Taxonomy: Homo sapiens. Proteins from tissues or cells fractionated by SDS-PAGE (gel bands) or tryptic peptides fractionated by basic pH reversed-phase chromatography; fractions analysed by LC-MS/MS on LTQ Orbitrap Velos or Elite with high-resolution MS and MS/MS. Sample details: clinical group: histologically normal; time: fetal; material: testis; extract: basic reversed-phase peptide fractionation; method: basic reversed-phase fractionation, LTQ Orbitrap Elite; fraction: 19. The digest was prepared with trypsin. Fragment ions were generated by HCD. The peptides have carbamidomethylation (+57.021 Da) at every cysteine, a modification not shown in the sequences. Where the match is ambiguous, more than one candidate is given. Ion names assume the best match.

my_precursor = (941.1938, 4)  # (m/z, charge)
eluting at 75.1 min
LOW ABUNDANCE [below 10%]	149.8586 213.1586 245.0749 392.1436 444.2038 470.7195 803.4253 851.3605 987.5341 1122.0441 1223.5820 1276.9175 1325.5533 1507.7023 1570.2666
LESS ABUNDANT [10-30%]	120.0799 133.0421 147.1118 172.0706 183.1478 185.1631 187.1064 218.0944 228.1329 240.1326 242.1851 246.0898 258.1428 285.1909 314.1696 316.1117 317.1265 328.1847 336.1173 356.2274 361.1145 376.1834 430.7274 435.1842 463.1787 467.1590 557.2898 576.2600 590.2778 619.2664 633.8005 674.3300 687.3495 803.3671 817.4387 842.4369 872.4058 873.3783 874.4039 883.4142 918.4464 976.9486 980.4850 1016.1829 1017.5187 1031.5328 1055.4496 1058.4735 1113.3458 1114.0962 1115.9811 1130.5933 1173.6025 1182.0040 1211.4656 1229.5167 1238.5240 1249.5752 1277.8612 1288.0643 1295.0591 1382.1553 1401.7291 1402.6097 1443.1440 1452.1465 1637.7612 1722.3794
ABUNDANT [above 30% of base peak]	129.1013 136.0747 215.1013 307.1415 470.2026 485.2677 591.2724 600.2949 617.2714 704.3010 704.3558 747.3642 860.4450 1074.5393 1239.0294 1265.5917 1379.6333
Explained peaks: 147.11 y1 +K; 307.14 y2 +C; 470.20 y3 +Y; 617.27 y4 +F; 704.30 y5 +S; 803.37 y6 +V; 470.72 y7++ +H; 1055.45 y8 +D; 1265.59 y10 +PI; 1379.63 y11 +N; 976.95 y16++; 1058.47 y17++ +Y; 1115.98 y18++ +D; 1238.52 y20++ +NM; 1295.06 y21++ +I; 285.19 b2 +[Carbamyl]-LK; 356.23 b3 +A; 485.27 b4 +E; 600.29 b5 +D; 747.36 b6 +F; 860.45 b7 +I; 430.73 b7++; 1074.54 b9 +VD; 1173.60 b10 +V; 576.26 y9-NH3++; 874.40 y14-NH3++; 1229.52 y20-H2O++; 1443.14 y24-NH3++; 842.44 b7-H2O; 1637.76 b28-H2O++; 129.10 a1; 185.16 IV-CO internal; 187.11 VS internal; 213.16 IV internal; 215.10 VD internal; 218.09 NM-CO internal; 228.13 IN internal; 240.13 EK-H2O internal; 245.07 ED internal; 246.09 NM internal; 258.14 EK internal; 314.17 VDV internal; 316.11 AED internal; 317.13 GMQ internal; 328.18 IVD internal; 336.12 DYG internal; 361.11 NMD internal; 376.18 DFI internal; 392.14 EDF internal; 444.20 KAED internal; 463.18 AEDF internal; 467.16 MDYG internal; 120.08 F immonium; 133.04 C(cam) immonium; 136.07 Y immonium; 1239.03 y20++ iso1
Top candidate: [Carbamyl]-LKAEDFIVDVINMDYGMQEKNPIDHVSFYCK, 99%
Modifications: carbamylation on the N-terminus; Formula: C167H253N41O52S3; Error: -3.0 ppm; Share of listed intensity explained: 67%; Protein: Deoxynucleoside triphosphate triphosphohydrolase SAMHD1 (SAMHD1, Q9Y3Z3); Taxon: Homo sapiens; Precursor neutral mass: 3760.746 Da; Order not fixed by the main ion series: L1-K2, V8-D9, N12-M13, G16-K20, P22-I23